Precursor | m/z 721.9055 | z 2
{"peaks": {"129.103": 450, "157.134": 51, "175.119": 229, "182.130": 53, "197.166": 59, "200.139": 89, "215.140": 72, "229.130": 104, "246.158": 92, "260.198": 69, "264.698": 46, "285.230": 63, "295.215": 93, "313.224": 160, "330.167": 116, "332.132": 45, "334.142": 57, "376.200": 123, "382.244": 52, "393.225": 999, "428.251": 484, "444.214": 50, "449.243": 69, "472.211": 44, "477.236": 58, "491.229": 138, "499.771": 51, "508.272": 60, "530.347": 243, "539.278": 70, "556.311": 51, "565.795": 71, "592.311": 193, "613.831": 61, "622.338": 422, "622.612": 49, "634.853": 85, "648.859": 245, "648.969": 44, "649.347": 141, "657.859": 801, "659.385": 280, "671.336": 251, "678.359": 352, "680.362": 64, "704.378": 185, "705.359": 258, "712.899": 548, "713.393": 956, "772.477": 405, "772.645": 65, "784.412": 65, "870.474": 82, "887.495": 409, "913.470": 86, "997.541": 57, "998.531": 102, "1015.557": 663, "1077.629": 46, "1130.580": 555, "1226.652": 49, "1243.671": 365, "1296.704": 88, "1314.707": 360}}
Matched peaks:
| m/z | ion |
|---|---|
| 260.198 | y2 +LK |
| 530.347 | y4 +NR |
| 659.385 | y5 +E |
| 772.477 | y6 +I |
| 887.495 | y7 +D |
| 1015.557 | y8 +Q |
| 1130.580 | y9 +D |
| 565.795 | y9++ |
| 1243.671 | y10 +L |
| 622.338 | y10++ |
| 1314.707 | y11 +A |
| 657.859 | y11++ |
| 200.139 | b2 +KA |
| 313.224 | b3 +L |
| 428.251 | b4 +D |
| 556.311 | b5 +Q |
| 671.336 | b6 +D |
| 784.412 | b7 +I |
| 913.470 | b8 +E |
| 592.311 | b10++ +NR |
| 1296.704 | b11 +L |
| 648.859 | b11++ |
| 129.103 | y1-H2O |
| 870.474 | y7-NH3 |
| 997.541 | y8-H2O |
| 998.531 | y8-NH3 |
| 499.771 | y8-NH3++ |
| 1226.652 | y10-NH3 |
| 613.831 | y10-NH3++ |
| 649.347 | y11-NH3++ |
| 182.130 | b2-H2O |
| 295.215 | b3-H2O |
| 539.278 | b5-NH3 |
| 285.230 | a3 |
| 712.899 | parent-H2O++ |
| 713.393 | parent-NH3++ |
Likeliest peptide: KALDQDIENRLK
Reliability: firm, 99%
Elemental formula: C61H107N19O21 | Mass error: +5.2 ppm | Species: Nitratidesulfovibrio vulgaris | Precursor neutral mass: 1441.796 Da | Stretches of unproven order: N9-R10

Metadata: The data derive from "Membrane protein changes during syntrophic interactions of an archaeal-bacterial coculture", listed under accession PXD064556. Species listed for the study: Nitratidesulfovibrio vulgaris str. Hildenborough and Methanococcus maripaludis S2. Sample details: material: whole cells; medium: CCMA medium, anaerobic, 37 °C; time: stationary phase. Proteins were cut into peptides with trypsin. Recorded with HCD fragmentation (instrument: Orbitrap Exploris 480).